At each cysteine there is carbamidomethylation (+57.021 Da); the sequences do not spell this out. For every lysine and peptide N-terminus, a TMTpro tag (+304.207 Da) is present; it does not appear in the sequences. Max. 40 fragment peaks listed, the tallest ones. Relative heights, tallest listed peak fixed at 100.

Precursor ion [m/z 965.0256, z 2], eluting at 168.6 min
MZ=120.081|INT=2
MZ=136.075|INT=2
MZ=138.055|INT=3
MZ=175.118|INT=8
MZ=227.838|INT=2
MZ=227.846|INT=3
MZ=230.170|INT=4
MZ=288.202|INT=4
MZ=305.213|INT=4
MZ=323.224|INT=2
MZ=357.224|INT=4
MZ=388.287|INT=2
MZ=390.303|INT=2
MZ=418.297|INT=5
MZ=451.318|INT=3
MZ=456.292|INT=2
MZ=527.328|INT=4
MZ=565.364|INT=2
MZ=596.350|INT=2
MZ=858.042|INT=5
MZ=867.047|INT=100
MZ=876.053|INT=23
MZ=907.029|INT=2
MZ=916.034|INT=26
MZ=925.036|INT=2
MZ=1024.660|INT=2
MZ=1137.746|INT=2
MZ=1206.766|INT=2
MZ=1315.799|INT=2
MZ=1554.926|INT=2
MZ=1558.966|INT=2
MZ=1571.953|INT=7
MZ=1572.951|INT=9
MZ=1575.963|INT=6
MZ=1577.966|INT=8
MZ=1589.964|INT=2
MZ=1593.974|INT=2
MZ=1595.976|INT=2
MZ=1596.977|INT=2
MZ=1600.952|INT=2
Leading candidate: LSSKLS[+79.9663]AVS[+79.9663]LR (prob. 99%)
Formula: C66[13C]14H145N17[15N]4O28P2
Explained intensity: 24%
Bonds covered: 5 of 10
Taxon: Homo sapiens
Order not fixed by the main ion series: S2-K4, S6-S9
Ion assignments: 175.12 (y1); 288.20 (y2); 418.30 (b1); 1024.66 (b4); 1137.75 (b5); 357.22 (y3-H3PO4); 456.29 (y4-H3PO4); 527.33 (y5-H3PO4); 1206.77 (b6-H3PO4); 390.30 (a1); 916.03 (parent-H3PO4(2+)); 305.21 (cleaved tag)

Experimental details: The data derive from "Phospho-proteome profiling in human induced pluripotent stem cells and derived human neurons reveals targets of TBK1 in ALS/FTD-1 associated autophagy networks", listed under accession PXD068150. Sample source (organism): Homo sapiens. Recorded for this sample: method: TMTpro 18-plex, Orbitrap HCD MS2. Protease: trypsin. The experiment used HCD for fragmentation.